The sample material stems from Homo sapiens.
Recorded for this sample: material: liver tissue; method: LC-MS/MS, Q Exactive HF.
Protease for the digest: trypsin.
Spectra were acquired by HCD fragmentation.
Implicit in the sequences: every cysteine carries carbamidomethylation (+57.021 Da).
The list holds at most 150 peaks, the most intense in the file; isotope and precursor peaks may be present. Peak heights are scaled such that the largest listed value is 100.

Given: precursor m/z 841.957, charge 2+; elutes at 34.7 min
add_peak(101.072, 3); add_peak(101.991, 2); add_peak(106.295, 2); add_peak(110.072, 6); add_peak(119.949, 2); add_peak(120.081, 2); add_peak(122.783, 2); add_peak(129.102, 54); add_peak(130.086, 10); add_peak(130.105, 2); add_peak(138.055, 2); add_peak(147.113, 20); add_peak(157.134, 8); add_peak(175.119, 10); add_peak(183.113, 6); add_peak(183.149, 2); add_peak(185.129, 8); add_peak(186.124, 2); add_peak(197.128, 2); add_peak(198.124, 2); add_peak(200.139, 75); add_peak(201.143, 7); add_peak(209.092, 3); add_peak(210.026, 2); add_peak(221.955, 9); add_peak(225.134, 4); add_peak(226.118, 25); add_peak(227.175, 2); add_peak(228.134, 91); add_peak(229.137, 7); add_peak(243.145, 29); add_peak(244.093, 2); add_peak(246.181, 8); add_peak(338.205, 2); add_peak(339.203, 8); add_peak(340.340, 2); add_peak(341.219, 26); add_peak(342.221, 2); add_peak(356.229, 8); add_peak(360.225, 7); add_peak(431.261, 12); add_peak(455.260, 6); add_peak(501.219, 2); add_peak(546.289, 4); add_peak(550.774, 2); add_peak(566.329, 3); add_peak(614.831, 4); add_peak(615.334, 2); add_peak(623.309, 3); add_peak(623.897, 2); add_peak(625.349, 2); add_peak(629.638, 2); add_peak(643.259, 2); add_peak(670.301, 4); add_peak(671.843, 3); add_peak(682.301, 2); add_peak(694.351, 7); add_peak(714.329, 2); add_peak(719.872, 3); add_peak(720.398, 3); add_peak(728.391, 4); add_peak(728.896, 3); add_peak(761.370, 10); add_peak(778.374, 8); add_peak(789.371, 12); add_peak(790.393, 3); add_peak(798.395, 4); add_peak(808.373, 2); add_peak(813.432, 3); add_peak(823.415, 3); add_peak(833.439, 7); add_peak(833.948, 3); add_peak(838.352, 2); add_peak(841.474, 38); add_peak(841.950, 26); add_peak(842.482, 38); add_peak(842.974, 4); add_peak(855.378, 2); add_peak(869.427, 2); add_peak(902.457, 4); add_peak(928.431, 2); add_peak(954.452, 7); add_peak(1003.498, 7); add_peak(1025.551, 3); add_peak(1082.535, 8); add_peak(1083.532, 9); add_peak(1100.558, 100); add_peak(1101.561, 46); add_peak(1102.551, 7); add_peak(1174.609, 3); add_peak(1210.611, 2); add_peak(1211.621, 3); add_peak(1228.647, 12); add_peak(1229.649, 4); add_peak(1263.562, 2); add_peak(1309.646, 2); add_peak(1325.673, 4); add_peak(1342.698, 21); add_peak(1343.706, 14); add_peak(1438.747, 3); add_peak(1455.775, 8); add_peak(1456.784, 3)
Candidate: NIINKPTINEDANVK
Match confidence: confident, 99%
PTMs: none; Molecular formula: C72H123N21O25; Calculated monoisotopic mass: 1681.8999 Da; Explained intensity: 68%; Backbone bonds with an ion: 12 of 14; Source protein: Kinesin-like protein KIF16B (KIF16B, Q96L93); Residues: 357-371; Organism: Homo sapiens
Labelled peaks:
147.11 → y1
246.18 → y2
360.23 → y3
431.26 → y4
546.29 → y5
789.37 → y7
902.46 → y8
1003.50 → y9
1100.56 → y10
550.77 → y10²⁺
1228.65 → y11
614.83 → y11²⁺
1342.70 → y12
671.84 → y12²⁺
1455.78 → y13
728.39 → y13²⁺
228.13 → b2
341.22 → b3
455.26 → b4
129.10 → y1-H2O
130.09 → y1-NH3
1082.54 → y10-H2O
1083.53 → y10-NH3
1211.62 → y11-NH3
1325.67 → y12-NH3
1438.75 → y13-NH3
719.87 → y13-NH3²⁺
566.33 → b5-NH3
200.14 → a2
833.44 → precursor-NH3²⁺
227.18 → internal II
243.15 → internal NK
244.09 → internal NE
356.23 → internal INK
670.30 → internal PTINED
130.11 → y1-H2O 13C
201.14 → a2 13C
229.14 → b2 13C
342.22 → b3 13C
615.33 → y11²⁺ 13C
728.90 → y13²⁺ 13C
833.95 → precursor-NH3²⁺ 13C
1101.56 → y10 13C
1229.65 → y11 13C
1343.71 → y12 13C
1456.78 → y13 13C